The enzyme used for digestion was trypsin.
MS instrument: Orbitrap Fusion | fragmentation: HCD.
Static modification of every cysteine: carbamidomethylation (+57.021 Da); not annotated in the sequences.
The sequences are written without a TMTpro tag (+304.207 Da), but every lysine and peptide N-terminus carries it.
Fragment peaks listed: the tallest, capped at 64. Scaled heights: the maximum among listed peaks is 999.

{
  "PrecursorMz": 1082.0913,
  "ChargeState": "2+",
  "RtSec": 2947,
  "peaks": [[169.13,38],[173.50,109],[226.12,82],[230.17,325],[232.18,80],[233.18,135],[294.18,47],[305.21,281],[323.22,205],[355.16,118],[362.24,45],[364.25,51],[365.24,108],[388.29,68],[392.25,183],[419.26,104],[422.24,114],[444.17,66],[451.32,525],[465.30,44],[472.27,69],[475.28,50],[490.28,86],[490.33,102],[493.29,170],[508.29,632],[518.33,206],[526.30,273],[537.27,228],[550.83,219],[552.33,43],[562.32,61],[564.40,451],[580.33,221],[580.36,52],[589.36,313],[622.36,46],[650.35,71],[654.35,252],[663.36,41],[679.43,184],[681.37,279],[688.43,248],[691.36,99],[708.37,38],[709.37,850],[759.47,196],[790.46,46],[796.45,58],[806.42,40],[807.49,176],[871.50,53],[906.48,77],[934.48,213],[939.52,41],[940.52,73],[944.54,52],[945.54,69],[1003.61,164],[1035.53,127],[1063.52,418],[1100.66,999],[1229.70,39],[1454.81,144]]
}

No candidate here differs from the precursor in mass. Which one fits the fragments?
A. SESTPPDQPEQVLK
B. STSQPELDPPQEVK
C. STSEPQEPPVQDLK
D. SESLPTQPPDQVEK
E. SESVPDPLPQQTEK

C. Matched b and y ion counts: 6 for A, 8 for B, 16 for C, 5 for D and 3 for E.

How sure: firm
Explained peaks: y7 1100.66, b4 709.37, y1 451.32, y2 564.40, b7 1063.52, intact tag 305.21, a4 681.37, internal PPVQD 537.27, b3 580.33, y7^2+ 550.83, b6 934.48, y3 679.43, b1 392.25, y4 807.49, b2 493.29, y6 1003.61, y10 1454.81, a7 1035.53, internal EPQ 355.16, internal PPVQ 422.24, b4-H2O 691.36, internal PQ 226.12, a6 906.48, internal PPVQDL 650.35, b3-H2O 562.32, a1 364.25, b2-H2O 475.28, internal PPV 294.18, y4-NH3 790.46, a2 465.30, a3 552.33, b5 806.42, y8 1229.70